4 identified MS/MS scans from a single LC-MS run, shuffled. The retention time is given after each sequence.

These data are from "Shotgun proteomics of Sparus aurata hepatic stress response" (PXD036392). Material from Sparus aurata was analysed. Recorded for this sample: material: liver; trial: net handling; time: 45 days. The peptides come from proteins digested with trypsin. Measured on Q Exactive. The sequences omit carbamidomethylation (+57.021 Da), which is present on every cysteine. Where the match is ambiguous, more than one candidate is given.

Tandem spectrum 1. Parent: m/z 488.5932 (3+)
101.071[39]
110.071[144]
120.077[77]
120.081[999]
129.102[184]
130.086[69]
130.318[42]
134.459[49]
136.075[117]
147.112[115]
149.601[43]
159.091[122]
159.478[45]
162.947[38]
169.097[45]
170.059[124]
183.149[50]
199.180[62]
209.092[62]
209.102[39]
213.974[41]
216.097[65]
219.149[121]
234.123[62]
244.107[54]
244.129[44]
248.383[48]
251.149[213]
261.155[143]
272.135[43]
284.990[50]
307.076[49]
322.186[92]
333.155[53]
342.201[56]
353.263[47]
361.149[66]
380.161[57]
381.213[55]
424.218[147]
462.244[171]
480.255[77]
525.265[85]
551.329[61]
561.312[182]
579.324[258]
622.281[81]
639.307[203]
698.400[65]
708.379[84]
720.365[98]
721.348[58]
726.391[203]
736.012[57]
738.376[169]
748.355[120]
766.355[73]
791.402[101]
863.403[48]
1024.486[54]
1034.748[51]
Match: LHAGTVFVNTYNK
Estimated probability: 99%
Peak identities:
110.071 imm H
120.081 imm F
129.102 y1-18
130.086 y1-17
136.075 imm Y
147.112 y1
209.102 int HA
216.097 int NT
244.129 y2-17
251.149 b2
261.155 y2
322.186 b3
424.218 y3
462.244 b5-18
480.255 b5
525.265 y4
551.329 a6
561.312 b6-18
579.324 b6
622.281 y5-17
639.307 y5
698.400 a7
708.379 b7-18
720.365 y6-18
721.348 y6-17
726.391 b7
738.376 y6
Recorded at 46.5 min

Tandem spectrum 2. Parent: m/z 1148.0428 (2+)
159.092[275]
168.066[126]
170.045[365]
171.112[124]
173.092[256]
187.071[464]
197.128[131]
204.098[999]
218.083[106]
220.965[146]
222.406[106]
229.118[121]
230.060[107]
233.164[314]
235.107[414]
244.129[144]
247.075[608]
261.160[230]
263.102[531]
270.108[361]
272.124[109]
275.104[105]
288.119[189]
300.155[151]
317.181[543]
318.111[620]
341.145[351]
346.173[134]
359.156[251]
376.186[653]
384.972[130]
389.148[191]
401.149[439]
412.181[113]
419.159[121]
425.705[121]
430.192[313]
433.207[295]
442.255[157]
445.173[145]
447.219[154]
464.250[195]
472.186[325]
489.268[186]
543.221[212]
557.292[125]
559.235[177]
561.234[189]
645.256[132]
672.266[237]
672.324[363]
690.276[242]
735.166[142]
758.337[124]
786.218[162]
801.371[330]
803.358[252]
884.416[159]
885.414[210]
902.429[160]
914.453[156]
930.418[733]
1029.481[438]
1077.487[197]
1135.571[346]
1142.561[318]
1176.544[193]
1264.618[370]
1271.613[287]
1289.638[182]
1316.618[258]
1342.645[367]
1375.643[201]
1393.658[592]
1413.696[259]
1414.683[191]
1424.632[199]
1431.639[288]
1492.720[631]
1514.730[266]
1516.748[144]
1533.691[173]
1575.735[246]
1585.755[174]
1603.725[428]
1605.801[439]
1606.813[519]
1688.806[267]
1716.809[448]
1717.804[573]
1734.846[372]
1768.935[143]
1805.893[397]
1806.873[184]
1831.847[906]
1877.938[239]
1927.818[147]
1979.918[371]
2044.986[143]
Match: MDATAAELVEERDTALDFLGQ
Estimated probability: 99%
Peak identities:
171.112 int LG
173.092 int AT
187.071 y2-17
204.098 y2
229.118 int VE
233.164 int FL-28
235.107 int DF-28
244.129 int ATA
247.075 b2
261.160 int FL
263.102 int DF
270.108 int DAT-18
272.124 int AAE
288.119 int DAT
300.155 y3-17
317.181 y3
318.111 b3
359.156 int DATA
376.186 int LDF
401.149 b4-18
419.159 b4
433.207 int DFLG
447.219 y4-17
464.250 y4
472.186 b5-18
489.268 int LDFL
543.221 b6-18
561.234 b6
672.266 b7-18
690.276 b7
758.337 b14-17^2
803.358 b8
884.416 b9-18
902.429 b9
1135.571 y10
1264.618 y11
1316.618 b12
1375.643 y12-18
1393.658 y12
1431.639 b13
1492.720 y13
1575.735 a15
1603.725 b15
1605.801 y14
1606.813 y14+i
1688.806 a16
1716.809 b16
1717.804 b16+i
1734.846 y15
1805.893 y16
1831.847 b17
Recorded at 143.7 min

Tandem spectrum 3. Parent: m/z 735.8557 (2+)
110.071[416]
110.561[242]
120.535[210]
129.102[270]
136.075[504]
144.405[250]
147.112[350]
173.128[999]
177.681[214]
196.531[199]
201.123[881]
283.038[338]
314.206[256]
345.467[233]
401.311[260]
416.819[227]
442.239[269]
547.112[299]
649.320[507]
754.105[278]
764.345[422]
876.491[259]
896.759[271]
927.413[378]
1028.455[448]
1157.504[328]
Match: SLLETYDCWRK
Estimated probability: 99%
Peak identities:
129.102 y1-18
136.075 imm Y
147.112 y1
173.128 a2
201.123 b2
314.206 b3
649.320 y4
764.345 y5
927.413 y6
1028.455 y7
1157.504 y8
Recorded at 77.2 min

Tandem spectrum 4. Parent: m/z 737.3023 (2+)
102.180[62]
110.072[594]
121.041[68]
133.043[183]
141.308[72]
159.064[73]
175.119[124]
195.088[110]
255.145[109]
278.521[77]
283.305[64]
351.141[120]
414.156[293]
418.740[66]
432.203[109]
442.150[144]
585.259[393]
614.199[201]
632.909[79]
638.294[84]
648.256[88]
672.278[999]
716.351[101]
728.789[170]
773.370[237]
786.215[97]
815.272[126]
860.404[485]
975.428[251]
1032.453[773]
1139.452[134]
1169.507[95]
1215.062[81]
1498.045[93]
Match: SGCHGDSGGPLNCR
Estimated probability: 99%
Peak identities:
110.072 imm H
133.043 imm C(cam)
175.119 y1
195.088 int HG
414.156 a4
442.150 b4
585.259 y11^2
614.199 b6
716.351 y6
728.789 precursor-17^2
773.370 y7
815.272 b9
860.404 y8
975.428 y9
1032.453 y10
1139.452 b12
1169.507 y11
Recorded at 20.0 min